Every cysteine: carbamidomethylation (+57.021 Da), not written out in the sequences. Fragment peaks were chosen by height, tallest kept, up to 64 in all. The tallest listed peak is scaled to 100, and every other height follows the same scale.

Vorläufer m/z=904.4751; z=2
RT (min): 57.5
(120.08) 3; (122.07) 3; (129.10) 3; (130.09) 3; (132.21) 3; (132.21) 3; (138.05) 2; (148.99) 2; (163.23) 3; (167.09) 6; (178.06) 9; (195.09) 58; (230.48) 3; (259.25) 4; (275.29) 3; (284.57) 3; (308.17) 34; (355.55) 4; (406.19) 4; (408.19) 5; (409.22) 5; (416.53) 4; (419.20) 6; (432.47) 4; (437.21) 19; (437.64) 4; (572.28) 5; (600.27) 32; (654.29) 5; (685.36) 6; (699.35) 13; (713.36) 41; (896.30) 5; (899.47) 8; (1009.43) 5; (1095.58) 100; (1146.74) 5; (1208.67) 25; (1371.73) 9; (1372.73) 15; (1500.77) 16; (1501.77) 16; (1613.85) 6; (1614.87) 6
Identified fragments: 167.09 (a2) | 195.09 (b2) | 308.17 (b3) | 406.19 (internal IEY) | 409.22 (a4) | 419.20 (b4-H2O) | 437.21 (b4) | 572.28 (a5) | 600.27 (b5) | 685.36 (a6) | 699.35 (y7) | 713.36 (b6) | 899.47 (y9) | 1095.58 (y11) | 1208.67 (y12) | 1371.73 (y13) | 1372.73 (y13 isotope) | 1500.77 (y14) | 1501.77 (y14 isotope) | 1613.85 (y15)
Best hit: GHIEYLPVSLGGQGPQR (90%)
Modified residues: none; Theoretical neutral mass: 1806.9377 Da; Precursor error: -1.1 ppm

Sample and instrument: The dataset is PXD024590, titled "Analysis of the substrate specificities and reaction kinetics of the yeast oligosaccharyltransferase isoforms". Organism of origin: Saccharomyces cerevisiae. The study compares the two isoforms of the yeast oligosaccharyltransferase complex, containing either Ost3p or Ost6p, purified from engineered strains that express only one isoform. Mass spectrometry of the purified complexes measured glycosylation site occupancy (after EndoH treatment) and site-specific glycan profiles on the complex glycoproteins Stt3p, Wbp1p and Ost1p. Kinetic assays with synthetic peptides and lipid-linked oligosaccharides were done separately by UPLC. Recorded for this sample: strain: BY4742 derivative; material: purified oligosaccharyltransferase complex; genotype: OST3 complex only (ost6 deletion, OST3 overexpression, OST4-1D4 tag); extract: tryptic peptides, EndoH deglycosylated. Cleavage enzyme: trypsin. Instrument: Q Exactive, HCD.